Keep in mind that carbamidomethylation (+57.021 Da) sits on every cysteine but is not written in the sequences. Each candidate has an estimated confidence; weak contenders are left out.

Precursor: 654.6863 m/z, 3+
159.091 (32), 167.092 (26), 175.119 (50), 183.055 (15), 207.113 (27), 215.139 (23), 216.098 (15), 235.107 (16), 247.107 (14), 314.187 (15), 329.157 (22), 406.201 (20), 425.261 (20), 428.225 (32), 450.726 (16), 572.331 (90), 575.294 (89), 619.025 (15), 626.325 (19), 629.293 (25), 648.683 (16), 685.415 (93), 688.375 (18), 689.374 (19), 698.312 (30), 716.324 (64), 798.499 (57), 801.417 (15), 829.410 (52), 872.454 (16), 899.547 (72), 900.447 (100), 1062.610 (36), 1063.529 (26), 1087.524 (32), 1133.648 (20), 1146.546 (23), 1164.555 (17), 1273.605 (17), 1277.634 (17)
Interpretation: RDDLESLAYTLIFLHR 99%
Formula: C89H140N24O26
Calculated mass: 1961.0371 Da
Mass error: +0.0 ppm
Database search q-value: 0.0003
Stretches of unproven order: R1-E5, L14-H15
Identified fragments:
y1 175.119
internal AY-28 207.113
internal TL 215.139
internal AY 235.107
b7-18^2+ 406.201
y3 425.261
b8^2+ 450.726
y4 572.331
b5 629.293
prec-18^3+ 648.683
y5 685.415
b6-18 698.312
b6 716.324
y6 798.499
a7 801.417
b7 829.410
a8 872.454
y7 899.547
b8 900.447
y8 1062.610
y9 1133.648
b10-18 1146.546
b10 1164.555
b11 1277.634

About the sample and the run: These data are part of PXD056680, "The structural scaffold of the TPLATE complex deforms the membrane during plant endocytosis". This one is from Arabidopsis thaliana. Enzyme used for proteolysis: trypsin.